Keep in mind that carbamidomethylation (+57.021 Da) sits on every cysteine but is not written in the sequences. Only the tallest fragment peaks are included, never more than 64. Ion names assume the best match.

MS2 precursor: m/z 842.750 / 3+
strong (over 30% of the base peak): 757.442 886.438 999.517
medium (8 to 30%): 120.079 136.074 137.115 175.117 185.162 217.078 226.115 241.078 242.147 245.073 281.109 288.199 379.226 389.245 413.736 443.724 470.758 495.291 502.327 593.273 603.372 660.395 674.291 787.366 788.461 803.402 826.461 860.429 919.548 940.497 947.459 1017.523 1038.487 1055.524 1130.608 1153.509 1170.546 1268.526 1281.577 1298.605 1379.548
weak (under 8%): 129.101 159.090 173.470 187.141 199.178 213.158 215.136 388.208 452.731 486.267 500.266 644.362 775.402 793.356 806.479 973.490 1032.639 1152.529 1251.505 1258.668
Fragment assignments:
175.117 → y1 +R
288.199 → y2 +L
389.245 → y3 +T
502.327 → y4 +L
603.372 → y5 +T
660.395 → y6 +G
757.442 → y7 +P
379.226 → y7++
1038.487 → y9 +NS[Phospho]
1153.509 → y10 +D
1268.526 → y11 +D
213.158 → b2 +VL
593.273 → b5 +GRS[Phospho]
803.402 → b7 +PL
452.731 → b8++ +T
1017.523 → b9 +I
1130.608 → b10 +L
1258.668 → b11 +Q
826.461 → y8-H3PO4
413.736 → y8-H3PO4++
940.497 → y9-H3PO4
470.758 → y9-H3PO4++
1055.524 → y10-H3PO4
1170.546 → y11-H3PO4
1251.505 → y11-NH3
1298.605 → y12-H3PO4
1379.548 → y12-NH3
495.291 → b5-H3PO4
806.479 → b8-H3PO4
886.438 → b8-H2O
443.724 → b8-H2O++
919.548 → b9-H3PO4
999.517 → b9-H2O
500.266 → b9-H2O++
1032.639 → b10-H3PO4
793.356 → b14-NH3++
185.162 → a2
775.402 → a7
187.141 → LT-CO internal
215.136 → LT internal
242.147 → LQ internal
Call: VLGRS[Phospho]PLTILQDDNS[Phospho]PGTLTLR, 0.99
Molecular formula: C102H178N30O40P2
From protein: Cell division cycle-associated protein 3 (CDCA3, Q99618)
Residues: 195-216
Taxon: Homo sapiens
Precursor neutral mass: 2525.228 Da
Residues the ladder does not order: V1-L2, G3-S5, P6-L7, N14-S15

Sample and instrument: Biological source: Homo sapiens. Hsp90β immunopurified, SDS-PAGE, trypsin/LysC digestion, SILAC heavy reference mixed 1:1; or miST digestion with TiO2 phosphopeptide enrichment. Orbitrap Fusion, nanoLC C18, PRM or DDA. What were the spectra measured on? Orbitrap Fusion.